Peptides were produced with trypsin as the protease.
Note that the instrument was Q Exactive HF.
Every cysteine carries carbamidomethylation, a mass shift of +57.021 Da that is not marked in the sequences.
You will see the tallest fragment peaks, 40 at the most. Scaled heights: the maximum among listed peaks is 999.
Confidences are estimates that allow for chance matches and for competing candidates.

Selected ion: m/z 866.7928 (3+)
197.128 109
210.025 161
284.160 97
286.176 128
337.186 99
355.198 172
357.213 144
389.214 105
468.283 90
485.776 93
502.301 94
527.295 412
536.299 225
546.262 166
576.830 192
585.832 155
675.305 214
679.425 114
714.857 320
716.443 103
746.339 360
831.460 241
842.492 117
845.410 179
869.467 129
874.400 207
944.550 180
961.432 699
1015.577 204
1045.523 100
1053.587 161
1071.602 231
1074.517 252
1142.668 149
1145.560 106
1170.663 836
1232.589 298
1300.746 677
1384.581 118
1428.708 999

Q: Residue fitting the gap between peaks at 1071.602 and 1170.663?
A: Spacing 99.061 -> valine (V), residue mass 99.068.

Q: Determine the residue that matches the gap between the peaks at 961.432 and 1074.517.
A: The gap equals 113.085 and corresponds to leucine or isoleucine (L/I), which has a residue mass of 113.084.

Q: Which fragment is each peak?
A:
1428.708 → y13
1170.663 → b10
961.432 → y8
527.295 → b9-H2O 2+
746.339 → y6
714.857 → y13 2+
1232.589 → y11
1074.517 → y9
1071.602 → b9
536.299 → b9 2+
675.305 → y5
874.400 → y7
576.830 → b10-H2O 2+
355.198 → int PVSA
546.262 → y4
1053.587 → b9-H2O
585.832 → b10 2+
1142.668 → a10
842.492 → b7
679.425 → b6
197.128 → int VP
1145.560 → y10
284.160 → int PVS
485.776 → b8 2+
468.283 → int PVSAI

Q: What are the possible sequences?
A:
* LARPQLYQTVPVSAISQAEQQDR | 0.99

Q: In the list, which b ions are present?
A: b6, b7, b8, b9 and b10.

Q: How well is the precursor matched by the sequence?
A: The calculated m/z comes out at 866.7927, for an error of +0.2 ppm.